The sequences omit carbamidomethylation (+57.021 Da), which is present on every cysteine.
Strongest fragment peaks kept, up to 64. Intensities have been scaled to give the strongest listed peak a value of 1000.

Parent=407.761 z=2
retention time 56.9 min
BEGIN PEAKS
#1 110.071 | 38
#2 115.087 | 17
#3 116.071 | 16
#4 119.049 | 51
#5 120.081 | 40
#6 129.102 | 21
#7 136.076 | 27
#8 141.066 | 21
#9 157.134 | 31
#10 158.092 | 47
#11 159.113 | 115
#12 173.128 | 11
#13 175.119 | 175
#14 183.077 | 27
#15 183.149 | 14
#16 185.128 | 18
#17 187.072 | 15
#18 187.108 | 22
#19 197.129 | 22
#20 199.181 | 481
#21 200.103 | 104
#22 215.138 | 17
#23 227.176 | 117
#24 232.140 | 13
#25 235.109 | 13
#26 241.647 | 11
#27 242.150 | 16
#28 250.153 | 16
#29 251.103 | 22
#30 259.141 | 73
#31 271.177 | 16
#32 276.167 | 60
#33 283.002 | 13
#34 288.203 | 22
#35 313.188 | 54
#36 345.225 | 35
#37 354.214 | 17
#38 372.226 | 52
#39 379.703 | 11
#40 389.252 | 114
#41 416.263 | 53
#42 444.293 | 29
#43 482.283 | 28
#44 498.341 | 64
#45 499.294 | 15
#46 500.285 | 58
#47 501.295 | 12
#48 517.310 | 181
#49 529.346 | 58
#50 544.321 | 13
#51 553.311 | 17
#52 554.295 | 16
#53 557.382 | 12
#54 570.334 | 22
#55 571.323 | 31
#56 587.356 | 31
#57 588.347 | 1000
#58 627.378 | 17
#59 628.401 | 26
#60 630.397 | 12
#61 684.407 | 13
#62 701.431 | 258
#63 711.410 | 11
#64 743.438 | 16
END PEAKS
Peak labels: 588.35: y5; 199.18: a2; 701.43: y6; 517.31: y4; 175.12: y1; 227.18: b2; 389.25: y3; 200.10: internal AQ; 259.14: y2-NH3; 276.17: y2; 500.29: y4-NH3; 313.19: internal LAQ; 372.23: y3-NH3; 158.09: y1-NH3; 571.32: y5-NH3; 157.13: internal LA-CO; 570.33: y5-H2O; 197.13: internal LT-H2O; 185.13: internal LA; 215.14: internal LT; 242.15: internal QL; 250.15: y4-H2O++; 684.41: y6-NH3
Candidate: LLAQLTR (99%)
Species: Mycobacterium tuberculosis
Neutral mass: 813.507 Da

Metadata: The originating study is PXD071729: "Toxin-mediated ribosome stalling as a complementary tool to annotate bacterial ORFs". The origin of the sample is Mycobacterium tuberculosis H37Rv. Cleaved with trypsin. Instrument | Orbitrap Eclipse.